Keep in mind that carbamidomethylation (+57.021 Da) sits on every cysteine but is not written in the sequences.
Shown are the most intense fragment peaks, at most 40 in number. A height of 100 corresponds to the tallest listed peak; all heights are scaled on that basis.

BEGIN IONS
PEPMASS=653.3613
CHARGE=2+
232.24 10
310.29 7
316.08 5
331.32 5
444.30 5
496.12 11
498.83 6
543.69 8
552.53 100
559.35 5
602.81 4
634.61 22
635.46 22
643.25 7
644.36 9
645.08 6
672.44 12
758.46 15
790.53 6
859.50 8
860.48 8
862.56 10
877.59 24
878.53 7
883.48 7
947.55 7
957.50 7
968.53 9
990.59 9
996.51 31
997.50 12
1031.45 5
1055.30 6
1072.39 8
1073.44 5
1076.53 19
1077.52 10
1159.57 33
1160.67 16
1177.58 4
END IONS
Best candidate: SDLLSRPNLYK [0.99]
PTMs: none
Formula: C58H96N16O18
Calculated monoisotopic mass: 1304.7089 Da
Error: -0.6 ppm
Protein match: Nucleoporin-like protein (OsJ_05342, Q6YWF9)
Protein's organism: Oryza sativa
Measured neutral mass: 1304.708 Da
Peak labels: 310.29 [y2 +YK], 634.61 [y5 +PNL], 790.53 [y6 +R], 877.59 [y7 +S], 990.59 [y8 +L], 496.12 [y8^2], 552.53 [y9^2 +L], 316.08 [b3 +SDL], 672.44 [b6 +LSR], 883.48 [b8 +PN], 996.51 [b9 +L], 498.83 [b9^2], 1159.57 [b10 +Y], 859.50 [y7-18], 968.53 [a9], 644.36 [prec-18^2], 878.53 [y7 iso1], 997.50 [b9 iso1], 1160.67 [b10 iso1]

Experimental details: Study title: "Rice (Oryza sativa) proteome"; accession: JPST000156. The sample originates from Oryza sativa. Sample details: material: undifferentiated cultured cells; extract: tryptic digest. The peptides result from digestion with trypsin. Analysis was carried out on LTQ Orbitrap. Fragment tolerance: 0.5 m/z.